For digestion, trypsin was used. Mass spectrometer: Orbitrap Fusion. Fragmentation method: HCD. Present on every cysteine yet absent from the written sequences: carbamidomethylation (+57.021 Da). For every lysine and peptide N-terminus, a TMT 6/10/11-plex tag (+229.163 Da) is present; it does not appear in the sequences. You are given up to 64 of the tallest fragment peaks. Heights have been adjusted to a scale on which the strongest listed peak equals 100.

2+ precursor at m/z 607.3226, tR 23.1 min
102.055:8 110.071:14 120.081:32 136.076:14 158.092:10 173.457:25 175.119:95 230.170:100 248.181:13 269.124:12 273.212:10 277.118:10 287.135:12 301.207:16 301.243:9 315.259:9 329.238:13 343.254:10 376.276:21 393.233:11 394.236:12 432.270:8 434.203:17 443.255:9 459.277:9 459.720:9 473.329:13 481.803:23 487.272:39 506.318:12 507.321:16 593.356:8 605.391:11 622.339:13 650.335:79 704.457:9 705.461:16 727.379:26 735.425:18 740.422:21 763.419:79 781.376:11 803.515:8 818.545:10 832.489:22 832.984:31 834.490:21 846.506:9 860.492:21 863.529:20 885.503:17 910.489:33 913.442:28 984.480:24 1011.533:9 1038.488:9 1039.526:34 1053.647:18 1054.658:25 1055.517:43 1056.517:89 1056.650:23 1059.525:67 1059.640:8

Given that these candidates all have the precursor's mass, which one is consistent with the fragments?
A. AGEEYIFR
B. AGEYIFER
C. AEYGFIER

Answer B: AGEYIFER. Matched ions (b and y): 6 for A, 9 for B and 6 for C.

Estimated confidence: near certain, 99%
Assignments: {"y1+": 175.119, "y5+": 727.379, "y7+": 913.442, "b1+": 301.207, "b3+": 487.272, "b4+": 650.335, "b5+": 763.419, "b6+": 910.489, "b7+": 1039.526, "y1-NH3+": 158.092, "y2-NH3+": 287.135, "y3-NH3+": 434.203, "a1+": 273.212, "a3+": 459.277, "a4+": 622.339, "a5+": 735.425, "a7+": 1011.533, "E immonium": 102.055, "F immonium": 120.081, "Y immonium": 136.076, "intact tag": 230.170}